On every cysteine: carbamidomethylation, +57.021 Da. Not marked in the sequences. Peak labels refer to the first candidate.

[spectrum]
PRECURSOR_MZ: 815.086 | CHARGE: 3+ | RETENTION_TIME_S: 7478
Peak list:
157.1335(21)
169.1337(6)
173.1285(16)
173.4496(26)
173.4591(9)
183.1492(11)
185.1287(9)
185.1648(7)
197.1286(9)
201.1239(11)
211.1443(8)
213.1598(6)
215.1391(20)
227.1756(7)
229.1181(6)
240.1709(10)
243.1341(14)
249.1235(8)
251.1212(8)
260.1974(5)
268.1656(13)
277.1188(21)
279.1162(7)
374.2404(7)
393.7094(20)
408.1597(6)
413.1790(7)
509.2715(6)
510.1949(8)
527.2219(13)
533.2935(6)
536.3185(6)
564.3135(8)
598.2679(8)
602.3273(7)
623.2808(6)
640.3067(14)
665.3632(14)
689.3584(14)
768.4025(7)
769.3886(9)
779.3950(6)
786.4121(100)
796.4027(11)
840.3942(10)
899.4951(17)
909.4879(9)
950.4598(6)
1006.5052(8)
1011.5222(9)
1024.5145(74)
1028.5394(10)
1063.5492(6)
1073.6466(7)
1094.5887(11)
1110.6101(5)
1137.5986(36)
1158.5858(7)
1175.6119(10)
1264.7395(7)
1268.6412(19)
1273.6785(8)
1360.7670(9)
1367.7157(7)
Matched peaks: 260.20 y(2); 374.24 y(3); 602.33 y(5); 689.36 y(6); 786.41 y(7); 393.71 y(7)(2+); 899.50 y(8); 1028.54 y(9); 1175.61 y(10); 185.13 b(2); 564.31 b(5); 665.36 b(6); 796.40 b(7); 909.49 b(8); 1024.51 b(9); 1137.60 b(10); 1268.64 b(11); 768.40 y(7)-18; 769.39 y(7)-17; 1158.59 y(10)-17; 1006.51 b(9)-18; 157.13 a(2); 536.32 a(5); 183.15 internal LP-28; 201.12 internal LD-28; 211.14 internal LP; 215.14 internal IE-28; 227.18 internal II; 229.12 internal LD; 243.13 internal IE; 249.12 internal FE-28; 251.12 internal MF-28; 277.12 internal FE; 279.12 internal MF; 408.16 internal MFE; 413.18 internal PSNN; 527.22 internal PSNNN; 640.31 internal PSNNNI
Peptide: AIIEHTMLDIMFELPSNNNIK
Certainty: very strong, 99%
PTMs: none
Formula: C108H175N27O33S2
Share of listed intensity explained: 72%
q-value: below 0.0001
From protein: ATP-dependent Clp protease ATP-binding subunit ClpX (clpX, Q8RHJ9)
Location: 383-403
Protein's organism: Fusobacterium nucleatum
Precursor neutral mass: 2442.236 Da
Order not shown by the fragments: A1-I2, I3-H5, I20-K21

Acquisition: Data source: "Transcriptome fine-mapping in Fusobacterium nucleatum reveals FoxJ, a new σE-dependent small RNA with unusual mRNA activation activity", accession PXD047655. Species: Fusobacterium nucleatum subsp. nucleatum ATCC 23726. The sample: strain: ATCC 23726; material: cells; genome: NZ_CP028109.1. Proteolysis: trypsin. The instrument was Orbitrap Fusion, and the fragmentation method was HCD.